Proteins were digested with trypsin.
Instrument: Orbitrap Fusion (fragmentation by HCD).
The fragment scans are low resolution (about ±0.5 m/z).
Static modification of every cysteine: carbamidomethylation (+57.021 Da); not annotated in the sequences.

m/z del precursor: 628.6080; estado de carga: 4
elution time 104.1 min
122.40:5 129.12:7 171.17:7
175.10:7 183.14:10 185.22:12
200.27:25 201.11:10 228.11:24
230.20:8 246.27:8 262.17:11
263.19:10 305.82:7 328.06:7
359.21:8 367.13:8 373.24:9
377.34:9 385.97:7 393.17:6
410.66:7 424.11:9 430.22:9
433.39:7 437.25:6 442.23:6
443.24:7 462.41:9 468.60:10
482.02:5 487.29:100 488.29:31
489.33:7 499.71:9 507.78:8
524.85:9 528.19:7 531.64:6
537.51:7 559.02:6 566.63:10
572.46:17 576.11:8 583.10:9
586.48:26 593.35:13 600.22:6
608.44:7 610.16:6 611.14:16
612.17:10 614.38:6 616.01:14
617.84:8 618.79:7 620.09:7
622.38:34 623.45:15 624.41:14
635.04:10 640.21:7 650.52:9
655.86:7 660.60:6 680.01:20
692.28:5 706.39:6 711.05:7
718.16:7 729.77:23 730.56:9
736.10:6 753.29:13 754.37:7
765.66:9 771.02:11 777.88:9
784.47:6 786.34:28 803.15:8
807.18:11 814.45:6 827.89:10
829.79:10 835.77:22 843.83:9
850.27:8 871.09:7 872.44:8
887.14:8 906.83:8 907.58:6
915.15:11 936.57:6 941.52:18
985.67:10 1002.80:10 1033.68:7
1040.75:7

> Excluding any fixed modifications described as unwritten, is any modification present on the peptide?
No.

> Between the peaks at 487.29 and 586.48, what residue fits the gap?
They sit 99.19 apart, and that matches valine (V) (residue mass 99.07).

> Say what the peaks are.
175.10 is y1 +R | 246.27 is y2 +A | 359.21 is y3 +I | 430.22 is y4 +A | 487.29 is y5 +G | 586.48 is y6 +V | 814.45 is y8 +DI | 680.01 is y13++ | 729.77 is y14++ +V | 786.34 is y15++ +I | 835.77 is y16++ +V | 871.09 is y17++ +A | 985.67 is y20++ +GTA | 228.11 is b2 +NL | 941.52 is b11 | 753.29 is b9-H2O | 906.83 is y18++ or b19++ | 488.29 is y5 iso1

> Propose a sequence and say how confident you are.
1) NLGSGLGTAAVIVLDKSTDIVGAIAR | 99%

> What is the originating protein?
NADH-quinone oxidoreductase subunit F (nuoF, A0AAX3WMA2), residues 310 to 335.

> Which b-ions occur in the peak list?
b2 and b11.